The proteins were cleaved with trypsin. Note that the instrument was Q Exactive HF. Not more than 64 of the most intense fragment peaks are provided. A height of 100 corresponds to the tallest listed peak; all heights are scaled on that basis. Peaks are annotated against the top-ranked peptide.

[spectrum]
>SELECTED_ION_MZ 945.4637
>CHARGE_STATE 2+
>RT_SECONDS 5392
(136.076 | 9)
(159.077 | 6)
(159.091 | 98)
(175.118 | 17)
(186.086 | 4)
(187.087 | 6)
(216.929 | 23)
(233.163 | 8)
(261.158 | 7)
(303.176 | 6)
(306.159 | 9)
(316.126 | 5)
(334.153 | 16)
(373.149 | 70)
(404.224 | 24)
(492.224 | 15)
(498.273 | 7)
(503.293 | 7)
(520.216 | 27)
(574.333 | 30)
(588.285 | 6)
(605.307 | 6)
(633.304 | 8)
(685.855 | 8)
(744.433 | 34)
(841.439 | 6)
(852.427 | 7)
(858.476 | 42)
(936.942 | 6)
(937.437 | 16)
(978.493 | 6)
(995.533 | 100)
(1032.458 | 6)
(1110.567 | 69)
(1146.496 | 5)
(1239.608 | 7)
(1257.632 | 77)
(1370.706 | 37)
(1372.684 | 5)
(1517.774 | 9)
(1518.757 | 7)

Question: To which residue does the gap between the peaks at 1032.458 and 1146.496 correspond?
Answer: The observed gap, 114.038, agrees with the residue mass of asparagine (N), 114.043.

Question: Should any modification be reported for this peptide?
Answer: No reportable modification.

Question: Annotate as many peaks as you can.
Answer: 175.118: y1+ +R; 303.176: y3+ +GA; 404.224: y4+ +T; 503.293: y5+ +V; 574.333: y6+ +A; 744.433: y8+ +GI; 858.476: y9+ +N; 995.533: y10+ +H; 498.273: y10++; 1110.567: y11+ +D; 1257.632: y12+ +F; 1370.706: y13+ +L; 685.855: y13++; 1517.774: y14+ +F; 852.427: y15++ +W; 373.149: b3+ +GEW; 520.216: b4+ +F; 633.304: b5+ +L; 1032.458: b8+ +FDH; 1146.496: b9+ +N; 841.439: y9-NH3+; 978.493: y10-NH3+; 1239.608: y12-H2O+; 159.077: a2+; 492.224: a4+; 605.307: a5+; 936.942: prec-NH3++; 233.163: int(FL-CO); 261.158: int(FL); 306.159: int(WF-CO); 316.126: int(EW); 334.153: int(WF); 159.091: W immonium

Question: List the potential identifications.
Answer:
* GEWFLFDHNGIAVTGAR - 99%